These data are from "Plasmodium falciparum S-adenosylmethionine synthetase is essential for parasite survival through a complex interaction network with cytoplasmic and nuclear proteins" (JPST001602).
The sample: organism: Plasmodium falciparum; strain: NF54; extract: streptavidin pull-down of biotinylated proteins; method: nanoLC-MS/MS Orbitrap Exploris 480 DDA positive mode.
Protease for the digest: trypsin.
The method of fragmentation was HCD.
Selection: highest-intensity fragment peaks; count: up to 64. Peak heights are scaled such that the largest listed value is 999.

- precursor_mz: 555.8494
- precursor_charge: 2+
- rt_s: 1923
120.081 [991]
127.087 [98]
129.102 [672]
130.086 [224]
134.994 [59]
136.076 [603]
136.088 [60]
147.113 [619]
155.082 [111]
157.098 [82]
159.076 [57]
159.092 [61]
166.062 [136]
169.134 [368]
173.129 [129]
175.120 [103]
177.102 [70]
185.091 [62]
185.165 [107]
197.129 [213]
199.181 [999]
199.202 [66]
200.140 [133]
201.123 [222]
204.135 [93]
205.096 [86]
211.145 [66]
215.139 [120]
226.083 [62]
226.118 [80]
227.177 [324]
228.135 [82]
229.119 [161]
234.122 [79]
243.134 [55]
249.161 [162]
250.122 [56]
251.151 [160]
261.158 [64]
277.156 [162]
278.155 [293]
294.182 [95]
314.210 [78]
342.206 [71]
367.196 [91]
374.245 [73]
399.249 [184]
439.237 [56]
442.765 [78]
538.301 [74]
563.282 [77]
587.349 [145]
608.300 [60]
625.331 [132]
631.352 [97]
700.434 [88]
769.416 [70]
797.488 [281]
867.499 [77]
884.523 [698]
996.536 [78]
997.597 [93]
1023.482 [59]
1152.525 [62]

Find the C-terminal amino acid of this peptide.
Residue: lysine (K).

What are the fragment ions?
147.113 = y1; 587.349 = y5; 294.182 = y5++; 700.434 = y6; 797.488 = y7; 399.249 = y7++; 884.523 = y8; 442.765 = y8++; 997.597 = y9; 227.177 = b2; 314.210 = b3; 129.102 = y1-H2O; 130.086 = y1-NH3; 342.206 = y6-NH3++; 867.499 = y8-NH3; 199.181 = a2; 538.301 = PINNV internal

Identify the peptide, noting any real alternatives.
1. IISPINNVLK 99%

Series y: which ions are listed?
y1, y5, y6, y7, y8 and y9.

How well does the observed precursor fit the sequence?
The calculated value is m/z 555.8477, and the resulting error is +3.1 ppm.

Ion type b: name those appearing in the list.
b2 and b3.